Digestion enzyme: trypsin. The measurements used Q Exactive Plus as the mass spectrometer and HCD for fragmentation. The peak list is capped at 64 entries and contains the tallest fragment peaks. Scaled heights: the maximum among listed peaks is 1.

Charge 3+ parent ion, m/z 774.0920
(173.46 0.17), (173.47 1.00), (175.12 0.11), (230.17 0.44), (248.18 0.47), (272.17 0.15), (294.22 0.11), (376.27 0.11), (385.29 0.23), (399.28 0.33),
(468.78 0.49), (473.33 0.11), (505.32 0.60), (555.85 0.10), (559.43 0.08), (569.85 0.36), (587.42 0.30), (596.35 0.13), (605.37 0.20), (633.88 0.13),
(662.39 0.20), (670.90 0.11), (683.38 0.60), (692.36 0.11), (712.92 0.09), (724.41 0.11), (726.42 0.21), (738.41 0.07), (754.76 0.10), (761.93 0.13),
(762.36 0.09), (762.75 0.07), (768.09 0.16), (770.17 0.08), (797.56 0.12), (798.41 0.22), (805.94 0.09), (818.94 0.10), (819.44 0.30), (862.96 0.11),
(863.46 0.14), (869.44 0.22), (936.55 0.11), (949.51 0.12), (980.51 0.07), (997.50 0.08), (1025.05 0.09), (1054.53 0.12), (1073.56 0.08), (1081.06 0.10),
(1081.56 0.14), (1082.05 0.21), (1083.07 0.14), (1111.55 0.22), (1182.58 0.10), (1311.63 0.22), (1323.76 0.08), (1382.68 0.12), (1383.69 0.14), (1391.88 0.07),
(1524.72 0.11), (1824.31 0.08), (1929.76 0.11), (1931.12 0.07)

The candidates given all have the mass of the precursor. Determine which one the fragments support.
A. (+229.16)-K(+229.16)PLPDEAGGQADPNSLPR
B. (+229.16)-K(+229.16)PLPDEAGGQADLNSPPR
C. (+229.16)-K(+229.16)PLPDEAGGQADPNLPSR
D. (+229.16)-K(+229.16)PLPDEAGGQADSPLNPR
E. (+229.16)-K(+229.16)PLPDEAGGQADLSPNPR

(D)
Count the b and y ions that match: 25 for A, 25 for B, 23 for C, 27 for D and 25 for E.

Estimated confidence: high
Annotation: 175.12 is y1, 272.17 is y2, 596.35 is y5, 683.38 is y6, 798.41 is y7, 869.44 is y8, 997.50 is y9, 1054.53 is y10, 1111.55 is y11, 1182.58 is y12, 1311.63 is y13, 762.36 is y15++, 587.42 is b1, 294.22 is b1++, 797.56 is b3, 399.28 is b3++, 505.32 is b5++, 569.85 is b6++, 605.37 is b7++, 633.88 is b8++, 1323.76 is b9, 662.39 is b9++, 726.42 is b10++, 761.93 is b11++, 819.44 is b12++, 862.96 is b13++, 1025.05 is b16++, 559.43 is a1, 768.09 is parent-H2O+++, 230.17 is cleaved tag, 863.46 is b13++ M+1